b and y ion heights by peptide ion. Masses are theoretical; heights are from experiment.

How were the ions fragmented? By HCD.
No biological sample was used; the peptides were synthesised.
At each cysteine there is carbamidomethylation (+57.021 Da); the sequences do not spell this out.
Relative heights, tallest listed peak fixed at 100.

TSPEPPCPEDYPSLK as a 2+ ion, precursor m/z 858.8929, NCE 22
147.113 1 y1+
189.087 1 b2+
286.140 1 b3+
415.182 9 b4+
444.282 3 y4+
512.235 1 b5+
603.279 1 y10++
607.345 3 y5+
651.805 100 y11++
722.372 1 y6+
764.853 87 y13++
769.319 2 b7+
808.369 3 y14++
948.467 4 y8+
995.414 1 b9+
1110.441 1 b10+
1205.551 4 y10+
1273.504 2 b11+
1302.604 21 y11+
1431.646 1 y12+
1528.699 1 y13+
1570.673 1 b14+

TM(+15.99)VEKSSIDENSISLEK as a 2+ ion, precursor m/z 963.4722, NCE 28
147.113 16 y1+
249.090 75 b2+
276.155 20 y2+
348.159 46 b3+
389.239 22 y3+
476.271 80 y4+
477.201 24 b4+
692.328 20 b6+
725.375 18 y13++
789.896 13 y14++
839.431 65 y15++
919.473 24 y8+
1007.471 19 b9+
1034.500 25 y9+
1234.616 26 y11+
1321.648 100 y12+
1779.832 16 b16+

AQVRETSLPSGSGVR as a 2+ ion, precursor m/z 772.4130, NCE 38
175.119 23 y1+
200.103 10 b2+
443.243 3 b8++
455.272 3 b4+
491.769 3 b9++
584.315 2 b5+
659.347 8 y7+
685.357 2 b14++
685.363 2 b6+
736.894 2 y14++
772.395 100 b7+
859.463 3 y9+
885.479 9 b8+
960.511 4 y10+
1089.553 3 y11+
1369.707 2 b14+